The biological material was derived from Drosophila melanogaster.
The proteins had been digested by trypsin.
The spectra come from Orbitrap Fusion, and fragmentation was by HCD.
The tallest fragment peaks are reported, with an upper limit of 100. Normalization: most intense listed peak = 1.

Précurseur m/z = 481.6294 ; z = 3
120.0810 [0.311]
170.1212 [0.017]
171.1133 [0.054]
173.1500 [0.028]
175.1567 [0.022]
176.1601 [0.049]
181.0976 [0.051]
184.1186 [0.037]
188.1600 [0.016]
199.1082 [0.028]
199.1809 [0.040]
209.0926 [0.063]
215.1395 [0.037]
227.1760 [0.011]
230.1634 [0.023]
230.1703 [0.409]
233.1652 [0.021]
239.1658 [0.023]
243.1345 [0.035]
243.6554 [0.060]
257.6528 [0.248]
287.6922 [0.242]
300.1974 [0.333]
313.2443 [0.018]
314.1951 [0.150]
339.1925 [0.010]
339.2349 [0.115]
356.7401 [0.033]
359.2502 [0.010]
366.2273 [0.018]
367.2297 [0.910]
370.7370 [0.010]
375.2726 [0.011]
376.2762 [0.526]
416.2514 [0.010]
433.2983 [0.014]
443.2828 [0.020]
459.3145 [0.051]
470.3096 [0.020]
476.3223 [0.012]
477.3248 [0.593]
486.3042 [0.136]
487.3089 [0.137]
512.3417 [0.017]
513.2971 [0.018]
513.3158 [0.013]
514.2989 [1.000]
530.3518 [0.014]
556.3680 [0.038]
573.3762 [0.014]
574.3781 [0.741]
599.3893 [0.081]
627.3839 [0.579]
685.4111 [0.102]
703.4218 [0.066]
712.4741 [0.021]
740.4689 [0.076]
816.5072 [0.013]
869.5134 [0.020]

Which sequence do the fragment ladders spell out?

Precursor at m/z 481.6294 and 3+, hence neutral mass 1441.866 Da.

Beginning at water plus a proton (19.018), read the y ions from the C-terminus:
y1 376.2762: +357.2584 = K(+229.16)
y2 477.3248: +101.0486 = T
y3 574.3781: +97.0533 = P
y4 703.4218: +129.0437 = E
y5 816.5072: +113.0854 = L/I
Final y -> MH+: 626.37 = a stretch that the mass alone does not identify

b series, reading in from the N-terminus, initial value a proton (1.007):
b1 367.2297: +366.2224 = H with the terminal +229.16
b2 514.2989: +147.0692 = F
b3 627.3839: +113.0850 = L/I
b4 740.4689: +113.0850 = L/I
b5 869.5134: +129.0445 = E
Last b ion to MH+ minus water: 555.35 = a stretch that the mass alone does not identify

Sequence matched: (tmt)-HFLIEPTK(tmt) (theoretical mass 1441.870 Da). The masses do not tell L from I, so that choice is not read from the ladders.

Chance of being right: 0.99
Assigned peaks: 120.0810 (F immonium), 171.1133 (int PT-CO), 181.0976 (int PT-H2O), 184.1186 (b1++), 199.1082 (int PT), 199.1809 (int LI-CO), 215.1395 (int IE-CO), 227.1760 (int LI), 230.1634 (y2-H2O++), 230.1703 (tag ion), 239.1658 (y2++), 243.1345 (int IE), 257.6528 (b2++), 287.6922 (y3++), 314.1951 (b3++), 339.2349 (a1), 359.2502 (y1-NH3), 367.2297 (b1), 370.7370 (b4++), 376.2762 (y1), 459.3145 (y2-H2O), 477.3248 (y2), 486.3042 (a2), 514.2989 (b2), 556.3680 (y3-H2O), 574.3781 (y3), 599.3893 (a3), 627.3839 (b3), 685.4111 (y4-H2O), 703.4218 (y4), 712.4741 (a4), 740.4689 (b4), 816.5072 (y5), 869.5134 (b5)